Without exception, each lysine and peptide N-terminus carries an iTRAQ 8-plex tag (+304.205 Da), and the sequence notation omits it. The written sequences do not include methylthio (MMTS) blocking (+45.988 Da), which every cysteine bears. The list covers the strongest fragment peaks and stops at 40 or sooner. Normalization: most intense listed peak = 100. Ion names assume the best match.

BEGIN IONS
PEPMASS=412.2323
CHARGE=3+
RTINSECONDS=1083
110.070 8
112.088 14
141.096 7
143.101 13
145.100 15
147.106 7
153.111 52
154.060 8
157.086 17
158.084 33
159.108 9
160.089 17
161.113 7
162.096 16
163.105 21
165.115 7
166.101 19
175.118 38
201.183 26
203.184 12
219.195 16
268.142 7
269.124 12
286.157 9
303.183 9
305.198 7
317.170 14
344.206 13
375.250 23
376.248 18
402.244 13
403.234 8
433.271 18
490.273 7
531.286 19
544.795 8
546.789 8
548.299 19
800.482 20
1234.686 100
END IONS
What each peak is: y(1) at 175.118, y(3) at 402.244, y(4) at 531.286, y(6)³⁺ at 268.142, b(1) at 376.248, b(2) at 433.271, b(3) at 548.299
Interpretation: AGDREVQR, 99%
Precursor mass error: +1.5 ppm
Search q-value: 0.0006
Protein: 26S proteasome regulatory subunit 6A (PSMC3, P17980)
Location: 301-308

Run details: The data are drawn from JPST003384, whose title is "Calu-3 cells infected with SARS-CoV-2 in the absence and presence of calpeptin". Sample species: Homo sapiens. Recorded for this sample: strain: Calu-3; material: cells. Proteolysis was carried out with trypsin. Recorded on TripleTOF 5600.